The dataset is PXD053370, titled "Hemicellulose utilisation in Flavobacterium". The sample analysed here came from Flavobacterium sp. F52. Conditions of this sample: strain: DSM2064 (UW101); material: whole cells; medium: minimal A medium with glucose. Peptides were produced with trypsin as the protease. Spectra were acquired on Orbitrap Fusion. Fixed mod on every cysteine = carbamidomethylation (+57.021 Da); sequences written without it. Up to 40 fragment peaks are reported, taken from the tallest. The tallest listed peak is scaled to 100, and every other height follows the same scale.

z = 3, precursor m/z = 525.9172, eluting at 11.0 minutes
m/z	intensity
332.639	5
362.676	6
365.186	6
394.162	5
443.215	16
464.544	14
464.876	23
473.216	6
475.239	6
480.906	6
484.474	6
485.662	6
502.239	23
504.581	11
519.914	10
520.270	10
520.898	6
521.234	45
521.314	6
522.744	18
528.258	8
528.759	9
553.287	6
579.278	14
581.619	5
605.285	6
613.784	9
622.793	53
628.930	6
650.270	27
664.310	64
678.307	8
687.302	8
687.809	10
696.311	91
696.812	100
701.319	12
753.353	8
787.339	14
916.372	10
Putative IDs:
1) AIM(ox)SIKEHESGSDR, uncertain
2) AIM(ox)SLKEHESGSDR, outside chance
3) ALM(ox)SIKEHESGSDR, outside chance
Leucine and isoleucine cannot be told apart here.
Labelled peaks (first sequence):
ion	m/z
y5	521.23
y6	650.27
y7	787.34
y7++	394.16
y8	916.37
y9++	522.74
y10++	579.28
y11++	622.79
y12++	696.31
y12+++	464.54
y13+++	502.24
b9++	528.26
b13++	701.32
y11-H2O++	613.78
y12-CH4SO++	664.31
y12-H2O++	687.30
y12-NH3++	687.81
precursor-CH4SO+++	504.58
precursor-H2O+++	519.91
y12+++ 13C	464.88
b9++ 13C	528.76
y12++ 13C	696.81